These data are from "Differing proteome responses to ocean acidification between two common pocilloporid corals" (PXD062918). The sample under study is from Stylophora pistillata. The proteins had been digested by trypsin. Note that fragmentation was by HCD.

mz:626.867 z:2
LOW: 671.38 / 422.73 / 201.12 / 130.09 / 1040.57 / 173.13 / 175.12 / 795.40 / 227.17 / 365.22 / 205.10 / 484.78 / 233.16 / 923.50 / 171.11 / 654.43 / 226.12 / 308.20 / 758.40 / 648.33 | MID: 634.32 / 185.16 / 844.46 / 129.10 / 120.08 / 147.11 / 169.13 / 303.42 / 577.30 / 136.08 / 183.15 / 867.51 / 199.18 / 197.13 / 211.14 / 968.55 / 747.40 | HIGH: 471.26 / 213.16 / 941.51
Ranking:
- IVVPPLPGDAFK, probability 0.98
Mods: none
Molecular formula: C61H97N13O15
Intensity explained: 79%
Protein: Sorting nexin-3 (SNX12, A0A2B4S2Z1)
Organism: Stylophora pistillata
Residues whose order the peaks leave open: I1-V2, P7-D9, A10-F11
Fragment matches: 471.26 y9++ | 213.16 b2 | 941.51 y9 | 634.32 y6 | 185.16 a2 | 844.46 y8 | 129.10 y1-H2O | 120.08 F immonium | 147.11 y1 | 169.13 internal VP-CO | 577.30 internal PPLPGD | 183.15 internal PL-CO | 197.13 internal VP | 211.14 internal PL | 747.40 y7 | 422.73 y8++ | 130.09 y1-NH3 | 1040.57 y10 | 365.22 y3 | 923.50 y9-H2O | 308.20 internal PPL